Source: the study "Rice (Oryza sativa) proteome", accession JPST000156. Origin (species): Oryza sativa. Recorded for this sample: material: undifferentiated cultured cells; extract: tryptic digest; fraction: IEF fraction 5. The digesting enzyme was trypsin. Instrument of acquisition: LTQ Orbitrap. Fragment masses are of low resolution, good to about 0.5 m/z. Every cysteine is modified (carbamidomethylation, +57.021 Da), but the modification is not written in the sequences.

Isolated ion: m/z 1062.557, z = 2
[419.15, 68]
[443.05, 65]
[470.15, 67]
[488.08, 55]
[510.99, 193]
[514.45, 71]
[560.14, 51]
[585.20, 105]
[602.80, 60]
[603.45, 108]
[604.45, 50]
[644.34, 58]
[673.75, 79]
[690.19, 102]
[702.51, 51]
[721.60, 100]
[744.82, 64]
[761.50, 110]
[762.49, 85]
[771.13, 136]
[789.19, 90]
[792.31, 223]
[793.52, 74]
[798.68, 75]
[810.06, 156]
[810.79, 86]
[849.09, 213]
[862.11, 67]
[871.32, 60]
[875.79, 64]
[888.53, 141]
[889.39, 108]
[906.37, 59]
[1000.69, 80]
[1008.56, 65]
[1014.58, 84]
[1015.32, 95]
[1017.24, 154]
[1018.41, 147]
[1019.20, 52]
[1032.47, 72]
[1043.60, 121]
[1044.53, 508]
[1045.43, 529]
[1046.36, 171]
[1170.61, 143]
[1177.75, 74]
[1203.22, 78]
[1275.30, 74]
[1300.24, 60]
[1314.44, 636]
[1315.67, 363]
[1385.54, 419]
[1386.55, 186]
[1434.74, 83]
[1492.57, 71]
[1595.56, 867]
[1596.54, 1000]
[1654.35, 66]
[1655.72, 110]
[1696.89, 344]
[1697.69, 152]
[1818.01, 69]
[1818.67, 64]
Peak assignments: 470.15 is y3, 510.99 is b5-H2O, 690.19 is y5, 792.31 is b8-H2O, 810.06 is b8, 849.09 is y15++, 871.32 is y7-H2O, 1017.24 is y8, 1314.44 is y11, 1385.54 is y12, 1386.55 is y12 iso1, 1434.74 is b14, 1595.56 is y14, 1596.54 is y14 iso1, 1696.89 is y15, 1697.69 is y15 iso1, 1818.01 is b17
ID: TQVVTPIAPLSQQAGYYCK - almost certain
Modified residues: only the fixed ones
Chemical formula: C95H150N24O29S
Calculated mass: 2123.0721 Da
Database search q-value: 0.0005
Order not shown by the fragments: T1-V4, P6-I7, P9-S11, Q12-A14, G15-Y16, C18-K19